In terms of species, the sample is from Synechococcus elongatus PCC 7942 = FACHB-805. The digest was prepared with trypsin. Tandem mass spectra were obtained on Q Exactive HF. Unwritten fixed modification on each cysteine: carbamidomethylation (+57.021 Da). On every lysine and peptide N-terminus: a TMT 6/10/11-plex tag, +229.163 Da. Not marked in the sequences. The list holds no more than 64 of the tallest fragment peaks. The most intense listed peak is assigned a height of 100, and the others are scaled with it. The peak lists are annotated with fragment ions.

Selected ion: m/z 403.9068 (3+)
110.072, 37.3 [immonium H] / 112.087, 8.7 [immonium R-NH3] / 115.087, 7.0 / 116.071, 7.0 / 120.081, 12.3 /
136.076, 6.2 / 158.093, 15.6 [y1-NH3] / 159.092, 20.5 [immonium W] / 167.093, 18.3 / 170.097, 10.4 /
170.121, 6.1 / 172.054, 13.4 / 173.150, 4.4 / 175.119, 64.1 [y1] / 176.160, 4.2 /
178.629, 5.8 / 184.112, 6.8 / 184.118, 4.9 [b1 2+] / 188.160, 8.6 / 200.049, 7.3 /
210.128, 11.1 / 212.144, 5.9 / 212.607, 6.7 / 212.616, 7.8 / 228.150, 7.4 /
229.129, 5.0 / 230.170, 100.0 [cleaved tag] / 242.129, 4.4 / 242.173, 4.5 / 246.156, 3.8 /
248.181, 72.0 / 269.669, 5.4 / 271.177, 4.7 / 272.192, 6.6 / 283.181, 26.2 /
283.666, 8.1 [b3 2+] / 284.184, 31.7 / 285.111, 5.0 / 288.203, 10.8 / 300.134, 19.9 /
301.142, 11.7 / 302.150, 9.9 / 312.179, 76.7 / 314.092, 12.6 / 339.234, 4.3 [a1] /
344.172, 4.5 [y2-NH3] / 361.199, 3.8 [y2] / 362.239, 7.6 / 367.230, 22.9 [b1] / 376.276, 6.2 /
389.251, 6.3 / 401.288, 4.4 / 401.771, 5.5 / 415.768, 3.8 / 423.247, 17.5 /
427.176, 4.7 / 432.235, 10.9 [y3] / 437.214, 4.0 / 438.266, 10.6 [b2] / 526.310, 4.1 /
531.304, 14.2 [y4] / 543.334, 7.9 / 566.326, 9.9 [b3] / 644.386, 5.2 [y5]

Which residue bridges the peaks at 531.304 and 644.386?
The gap comes to 113.082. The residue that fits is leucine or isoleucine (L/I), residue mass 113.084.

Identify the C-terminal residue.
That is arginine (R).

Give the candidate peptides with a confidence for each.
HAQIVAWR
Posterior probability: 99%